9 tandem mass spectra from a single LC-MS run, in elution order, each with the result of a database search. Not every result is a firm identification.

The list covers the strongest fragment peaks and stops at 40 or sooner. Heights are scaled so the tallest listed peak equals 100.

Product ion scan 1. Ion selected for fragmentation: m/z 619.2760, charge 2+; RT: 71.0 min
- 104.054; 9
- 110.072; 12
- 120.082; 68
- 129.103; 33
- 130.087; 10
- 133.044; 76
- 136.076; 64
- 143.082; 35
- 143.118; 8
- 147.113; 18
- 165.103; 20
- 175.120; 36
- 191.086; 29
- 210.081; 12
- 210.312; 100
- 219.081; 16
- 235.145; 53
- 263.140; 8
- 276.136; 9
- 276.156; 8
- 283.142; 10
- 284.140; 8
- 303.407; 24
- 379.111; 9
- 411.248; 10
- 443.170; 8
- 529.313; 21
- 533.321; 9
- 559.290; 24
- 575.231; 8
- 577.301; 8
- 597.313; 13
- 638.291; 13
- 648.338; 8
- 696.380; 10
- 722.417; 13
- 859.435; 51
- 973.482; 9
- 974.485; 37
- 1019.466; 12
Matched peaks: [(133.044, "Imm-C(cam)"), (859.435, "y7"), (129.103, "y1-H2O"), (191.086, "a2"), (559.290, "y4-H2O"), (147.113, "y1"), (219.081, "b2"), (1019.466, "y8"), (283.142, "int PNA"), (130.087, "y1-NH3"), (379.111, "b3"), (104.054, "Imm-M"), (276.156, "y2"), (648.338, "y5"), (577.301, "y4"), (443.170, "int C[+57.0215]PNA")]
First choice: SMC[+57.0215]PNAW[+15.9949]VEK 75%
Measured neutral mass: 1236.537 Da

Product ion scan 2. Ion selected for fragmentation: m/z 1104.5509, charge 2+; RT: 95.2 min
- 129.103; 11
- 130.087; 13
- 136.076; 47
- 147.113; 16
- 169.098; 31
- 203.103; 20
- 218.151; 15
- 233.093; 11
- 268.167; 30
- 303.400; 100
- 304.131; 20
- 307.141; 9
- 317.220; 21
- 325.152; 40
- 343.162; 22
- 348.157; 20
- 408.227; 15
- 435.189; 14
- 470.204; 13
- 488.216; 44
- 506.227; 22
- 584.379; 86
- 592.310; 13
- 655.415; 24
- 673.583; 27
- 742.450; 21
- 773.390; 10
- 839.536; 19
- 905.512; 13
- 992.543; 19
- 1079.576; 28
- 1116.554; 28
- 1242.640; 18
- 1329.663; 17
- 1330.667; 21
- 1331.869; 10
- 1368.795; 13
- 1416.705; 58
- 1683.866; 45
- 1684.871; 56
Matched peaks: [(584.379, "y6"), (1416.705, "y14"), (1684.871, "y17+i"), (136.076, "Imm-Y"), (1683.866, "y17"), (169.098, "int AP"), (268.167, "int PAV"), (1079.576, "y11"), (655.415, "y7"), (506.227, "b5-H2O"), (1330.667, "y13+i"), (742.450, "y8"), (317.220, "y3"), (203.103, "b2"), (348.157, "b3-H2O"), (992.543, "y10"), (1242.640, "y12"), (1329.663, "y13"), (147.113, "y1"), (218.151, "y2"), (435.189, "b4-H2O"), (905.512, "y9"), (130.087, "y1-NH3"), (129.103, "y1-H2O"), (773.390, "b8-H2O")]
First choice: TTYSAPAVSSYSSYSAPAVVAK with an M+1 precursor 99%
Modified residues: none; Monoisotopic mass: 2206.0794 Da; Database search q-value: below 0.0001; Measured neutral mass: 2207.087 Da (M+1 peak)

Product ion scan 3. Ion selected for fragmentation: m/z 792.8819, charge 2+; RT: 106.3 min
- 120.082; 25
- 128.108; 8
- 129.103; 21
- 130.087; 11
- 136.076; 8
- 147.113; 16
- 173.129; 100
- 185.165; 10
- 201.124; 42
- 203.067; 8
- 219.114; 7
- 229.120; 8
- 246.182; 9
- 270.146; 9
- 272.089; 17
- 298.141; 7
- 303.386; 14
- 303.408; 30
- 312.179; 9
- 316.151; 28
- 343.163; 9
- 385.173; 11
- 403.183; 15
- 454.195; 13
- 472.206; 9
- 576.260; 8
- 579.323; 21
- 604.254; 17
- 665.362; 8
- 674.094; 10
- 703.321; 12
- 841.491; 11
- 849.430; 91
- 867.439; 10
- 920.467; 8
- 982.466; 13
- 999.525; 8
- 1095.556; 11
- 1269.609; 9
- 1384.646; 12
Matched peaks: [(173.129, "a2"), (849.430, "y7-H2O"), (201.124, "b2"), (316.151, "b3"), (120.082, "Imm-F"), (129.103, "y1-H2O"), (147.113, "y1"), (403.183, "b4"), (982.466, "y8"), (1384.646, "y12"), (1095.556, "y9"), (130.087, "y1-NH3"), (385.173, "b4-H2O"), (867.439, "y7"), (246.182, "y2"), (472.206, "b5-H2O"), (1269.609, "y11"), (665.362, "y6"), (203.067, "int DS"), (229.120, "int ID"), (298.141, "b3-H2O")]
First choice: SIDSSLDW[+15.9949]SANFVK 90%
Modified residues: oxidation on W8; Monoisotopic mass: 1583.7468 Da; Mass error: +1.6 ppm; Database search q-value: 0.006; Measured neutral mass: 1583.749 Da

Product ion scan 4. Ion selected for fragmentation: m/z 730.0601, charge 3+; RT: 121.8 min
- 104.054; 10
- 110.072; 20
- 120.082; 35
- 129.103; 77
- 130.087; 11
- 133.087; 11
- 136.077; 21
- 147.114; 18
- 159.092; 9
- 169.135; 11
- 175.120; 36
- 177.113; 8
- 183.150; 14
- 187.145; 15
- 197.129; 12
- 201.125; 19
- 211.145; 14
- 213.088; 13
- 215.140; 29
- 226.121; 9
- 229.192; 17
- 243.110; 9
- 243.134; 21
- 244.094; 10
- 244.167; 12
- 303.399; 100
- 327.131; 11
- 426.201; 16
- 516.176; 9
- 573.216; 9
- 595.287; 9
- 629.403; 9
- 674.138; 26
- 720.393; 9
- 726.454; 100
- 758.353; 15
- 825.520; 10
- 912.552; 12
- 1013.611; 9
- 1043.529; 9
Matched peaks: [(726.454, "y6"), (175.120, "y1"), (426.201, "b5-H2O"), (912.552, "y8"), (327.131, "b4-H2O"), (244.094, "b3"), (104.054, "Imm-M"), (825.520, "y7"), (1043.529, "b10"), (1013.611, "y9"), (629.403, "y5")]
First choice: GDATVLKPTC[+57.0215]MTSVPLILDR with an M+1 precursor 90%
Modified residues: carbamidomethylation on C10; Monoisotopic mass: 2186.1439 Da; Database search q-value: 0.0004; Measured neutral mass: 2187.158 Da (M+1 peak)

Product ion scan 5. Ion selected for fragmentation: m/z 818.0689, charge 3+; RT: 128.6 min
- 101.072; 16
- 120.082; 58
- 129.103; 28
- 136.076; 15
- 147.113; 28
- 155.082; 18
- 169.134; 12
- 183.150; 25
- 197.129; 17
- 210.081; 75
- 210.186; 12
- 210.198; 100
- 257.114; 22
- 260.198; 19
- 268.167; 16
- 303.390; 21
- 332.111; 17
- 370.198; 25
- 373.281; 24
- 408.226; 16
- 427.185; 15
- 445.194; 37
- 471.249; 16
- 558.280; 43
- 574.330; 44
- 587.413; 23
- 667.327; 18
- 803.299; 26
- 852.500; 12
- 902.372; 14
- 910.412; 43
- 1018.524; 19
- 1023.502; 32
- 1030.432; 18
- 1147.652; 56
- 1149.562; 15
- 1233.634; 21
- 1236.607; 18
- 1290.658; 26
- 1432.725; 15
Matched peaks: [(120.082, "Imm-F"), (910.412, "y7"), (1023.502, "y8"), (147.113, "y1"), (129.103, "y1-H2O"), (803.299, "b8"), (1030.432, "b10"), (667.327, "y5"), (408.226, "y3"), (101.072, "Imm-Q"), (902.372, "b9")]
First choice: IGDGQGC[+57.0215]DVQIGP[+15.9949]LINEMQFNK with an M+3 precursor 70%
Measured neutral mass: 2451.185 Da (M+3 peak)

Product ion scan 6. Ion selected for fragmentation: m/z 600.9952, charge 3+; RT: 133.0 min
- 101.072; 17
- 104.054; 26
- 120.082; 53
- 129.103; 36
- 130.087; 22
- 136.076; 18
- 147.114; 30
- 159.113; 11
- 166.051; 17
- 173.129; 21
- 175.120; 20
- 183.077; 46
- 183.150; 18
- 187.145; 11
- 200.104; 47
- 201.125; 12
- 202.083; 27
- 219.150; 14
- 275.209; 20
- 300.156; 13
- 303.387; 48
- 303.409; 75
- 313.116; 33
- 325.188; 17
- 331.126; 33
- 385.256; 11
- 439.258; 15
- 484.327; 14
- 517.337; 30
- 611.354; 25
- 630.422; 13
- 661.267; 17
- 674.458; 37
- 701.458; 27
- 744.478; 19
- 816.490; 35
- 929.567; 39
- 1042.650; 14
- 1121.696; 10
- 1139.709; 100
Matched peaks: [(1139.709, "y10"), (200.104, "b2"), (183.077, "b2-NH3"), (929.567, "y8"), (129.103, "y1-H2O"), (816.490, "y7"), (331.126, "int ESN"), (313.116, "int ESN-H2O"), (147.114, "y1"), (517.337, "y4"), (202.083, "int SN"), (701.458, "y6"), (104.054, "Imm-M"), (130.087, "y1-NH3"), (275.209, "y2"), (101.072, "Imm-Q"), (661.267, "b6"), (439.258, "int PLLD"), (1042.650, "y9"), (630.422, "y5"), (300.156, "int LDA"), (1121.696, "y10-H2O")]
First choice: AQESNMPLLDAILEKK with an M+1 precursor 99%
Modified residues: none; Monoisotopic mass: 1798.9499 Da; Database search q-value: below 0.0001; Measured neutral mass: 1799.964 Da (M+1 peak)

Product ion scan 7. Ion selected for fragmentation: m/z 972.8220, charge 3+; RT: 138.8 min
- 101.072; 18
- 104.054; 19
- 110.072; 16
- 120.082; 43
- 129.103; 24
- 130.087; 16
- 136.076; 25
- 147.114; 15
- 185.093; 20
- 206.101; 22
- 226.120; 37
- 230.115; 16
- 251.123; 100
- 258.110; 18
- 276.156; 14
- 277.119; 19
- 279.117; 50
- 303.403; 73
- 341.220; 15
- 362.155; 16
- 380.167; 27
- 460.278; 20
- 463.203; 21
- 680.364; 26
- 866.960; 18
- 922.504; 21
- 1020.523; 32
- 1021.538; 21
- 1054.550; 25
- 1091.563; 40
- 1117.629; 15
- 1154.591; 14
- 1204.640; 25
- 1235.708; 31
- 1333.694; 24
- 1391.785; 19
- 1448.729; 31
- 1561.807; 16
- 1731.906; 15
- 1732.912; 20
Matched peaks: [(251.123, "a2"), (279.117, "b2"), (120.082, "Imm-F"), (1091.563, "y10"), (1020.523, "y9"), (1448.729, "y13"), (380.167, "b3"), (1204.640, "y11"), (1333.694, "y12"), (129.103, "y1-H2O"), (463.203, "b4-H2O"), (460.278, "y4"), (1732.912, "y16+i"), (104.054, "Imm-M"), (277.119, "int FE"), (101.072, "Imm-Q"), (258.110, "int QE"), (1561.807, "y14"), (362.155, "b3-H2O"), (230.115, "int TQ"), (130.087, "y1-NH3"), (1731.906, "y16"), (147.114, "y1"), (276.156, "y2")]
First choice: MFTTQEAFEVGLIDEIASSKEEALEK with an M+1 precursor 90%
Modified residues: none; Monoisotopic mass: 2914.4158 Da; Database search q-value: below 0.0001; Measured neutral mass: 2915.444 Da (M+1 peak)

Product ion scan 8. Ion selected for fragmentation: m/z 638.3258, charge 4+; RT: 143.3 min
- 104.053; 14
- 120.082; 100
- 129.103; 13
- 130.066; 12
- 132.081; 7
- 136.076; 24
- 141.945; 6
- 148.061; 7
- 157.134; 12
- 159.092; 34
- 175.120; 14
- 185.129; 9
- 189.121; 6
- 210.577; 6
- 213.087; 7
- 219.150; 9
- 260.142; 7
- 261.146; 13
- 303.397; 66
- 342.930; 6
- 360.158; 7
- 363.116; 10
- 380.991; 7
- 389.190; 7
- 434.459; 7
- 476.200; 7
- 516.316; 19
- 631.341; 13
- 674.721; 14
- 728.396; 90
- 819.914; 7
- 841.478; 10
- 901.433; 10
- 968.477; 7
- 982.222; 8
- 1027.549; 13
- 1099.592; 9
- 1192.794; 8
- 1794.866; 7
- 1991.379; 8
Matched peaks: [(120.082, "Imm-F"), (728.396, "y6"), (159.092, "Imm-W"), (516.316, "y4"), (175.120, "y1"), (104.053, "Imm-M"), (631.341, "y5"), (1027.549, "y8"), (157.134, "int AL-CO"), (841.478, "y7"), (363.116, "b3"), (185.129, "int AL"), (476.200, "b4"), (213.087, "int PD")]
First choice: C[+57.0215]MALSTAVFVGDAQAWIPDLVER with an M+1 precursor 90%
Modified residues: carbamidomethylation on C1; Monoisotopic mass: 2548.2454 Da; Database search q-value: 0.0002; Measured neutral mass: 2549.274 Da (M+1 peak)

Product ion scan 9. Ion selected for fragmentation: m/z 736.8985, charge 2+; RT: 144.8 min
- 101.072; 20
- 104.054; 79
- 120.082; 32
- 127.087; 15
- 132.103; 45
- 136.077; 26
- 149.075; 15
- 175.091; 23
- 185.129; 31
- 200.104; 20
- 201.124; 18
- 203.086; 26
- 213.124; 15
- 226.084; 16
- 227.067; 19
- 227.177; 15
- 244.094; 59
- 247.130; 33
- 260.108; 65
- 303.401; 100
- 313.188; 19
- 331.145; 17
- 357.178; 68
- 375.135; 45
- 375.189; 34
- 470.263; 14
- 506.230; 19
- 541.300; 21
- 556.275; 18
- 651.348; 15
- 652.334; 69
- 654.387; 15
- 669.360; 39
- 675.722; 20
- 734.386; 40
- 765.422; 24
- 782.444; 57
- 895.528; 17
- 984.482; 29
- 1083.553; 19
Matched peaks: [(104.054, "Imm-M"), (652.334, "b6-NH3"), (357.178, "y3-H2O"), (260.108, "int MQ"), (244.094, "int EN"), (782.444, "b7"), (132.103, "y1"), (375.135, "int MQD"), (669.360, "b6"), (375.189, "y3"), (247.130, "y2"), (185.129, "int AL"), (203.086, "int AM"), (765.422, "b7-NH3"), (175.091, "int AM-CO"), (101.072, "a1"), (200.104, "b2"), (313.188, "b3"), (506.230, "y4"), (556.275, "b5"), (895.528, "b8"), (331.145, "int AMQ"), (226.084, "int EN-H2O"), (227.177, "int II"), (651.348, "b6-H2O"), (470.263, "int LENI")]
First choice: QALENIILAMQDL with an M+1 precursor 99%
Modified residues: none; Monoisotopic mass: 1470.7752 Da; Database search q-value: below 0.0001; Measured neutral mass: 1471.782 Da (M+1 peak)

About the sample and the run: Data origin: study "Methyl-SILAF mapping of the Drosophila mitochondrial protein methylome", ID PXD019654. The biological source of the sample is Drosophila melanogaster. Protein cleavage by trypsin. The fragments were produced by HCD.